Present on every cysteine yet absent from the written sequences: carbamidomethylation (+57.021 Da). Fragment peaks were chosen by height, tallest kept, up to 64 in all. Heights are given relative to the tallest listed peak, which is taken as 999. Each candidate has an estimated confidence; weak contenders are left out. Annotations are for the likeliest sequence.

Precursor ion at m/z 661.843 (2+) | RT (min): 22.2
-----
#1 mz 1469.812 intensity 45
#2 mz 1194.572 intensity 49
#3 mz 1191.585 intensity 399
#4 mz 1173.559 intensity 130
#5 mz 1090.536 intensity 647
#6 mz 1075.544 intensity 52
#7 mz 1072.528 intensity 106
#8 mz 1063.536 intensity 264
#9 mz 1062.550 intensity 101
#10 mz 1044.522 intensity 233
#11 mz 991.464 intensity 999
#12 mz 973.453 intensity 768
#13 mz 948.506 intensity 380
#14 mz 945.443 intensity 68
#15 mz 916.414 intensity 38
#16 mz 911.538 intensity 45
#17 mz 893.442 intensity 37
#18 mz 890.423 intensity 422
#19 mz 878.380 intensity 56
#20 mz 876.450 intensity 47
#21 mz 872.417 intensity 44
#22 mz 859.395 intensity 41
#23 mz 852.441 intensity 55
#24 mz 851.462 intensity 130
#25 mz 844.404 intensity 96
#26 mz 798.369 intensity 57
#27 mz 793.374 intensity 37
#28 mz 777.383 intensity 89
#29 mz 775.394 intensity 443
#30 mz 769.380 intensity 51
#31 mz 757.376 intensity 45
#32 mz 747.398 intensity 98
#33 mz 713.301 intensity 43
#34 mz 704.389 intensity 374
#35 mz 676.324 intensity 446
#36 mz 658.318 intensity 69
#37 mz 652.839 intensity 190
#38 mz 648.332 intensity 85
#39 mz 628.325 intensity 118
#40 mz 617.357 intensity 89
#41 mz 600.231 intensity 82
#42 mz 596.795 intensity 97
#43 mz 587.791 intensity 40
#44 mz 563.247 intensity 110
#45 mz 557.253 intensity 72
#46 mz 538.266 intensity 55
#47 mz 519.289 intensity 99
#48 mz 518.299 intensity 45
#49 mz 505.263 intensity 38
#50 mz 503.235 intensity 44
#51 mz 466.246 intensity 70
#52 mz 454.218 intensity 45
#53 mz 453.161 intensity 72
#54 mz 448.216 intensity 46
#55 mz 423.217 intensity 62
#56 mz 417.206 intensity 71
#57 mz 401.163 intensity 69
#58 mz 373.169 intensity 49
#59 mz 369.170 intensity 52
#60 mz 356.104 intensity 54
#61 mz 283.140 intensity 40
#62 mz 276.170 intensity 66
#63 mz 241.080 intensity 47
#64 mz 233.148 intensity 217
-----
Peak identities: b9 = 991.46, b9-H2O = 973.45, b10 = 1090.54, b6 = 676.32, b7 = 775.39, b8 = 890.42, b11 = 1191.59, y2 = 233.15, p-H2O++ = 652.84, b11-H2O = 1173.56, b5 = 563.25, b10-H2O = 1072.53, a7 = 747.40, a6 = 648.33, b6-H2O = 658.32, internal-GDDI = 401.16, b2 = 276.17, b4 = 448.22, b7-H2O = 757.38, b8-H2O = 872.42, b11-NH3++ = 587.79
Best candidate: FKGDDIVDTVTL [99%]
Modifications: none
Chemical formula: C59H95N13O21
Bonds covered: 9 of 11
Measured neutral mass: 1321.671 Da

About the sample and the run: Peptides were generated by digestion with trypsin. Instrument = timsTOF Pro.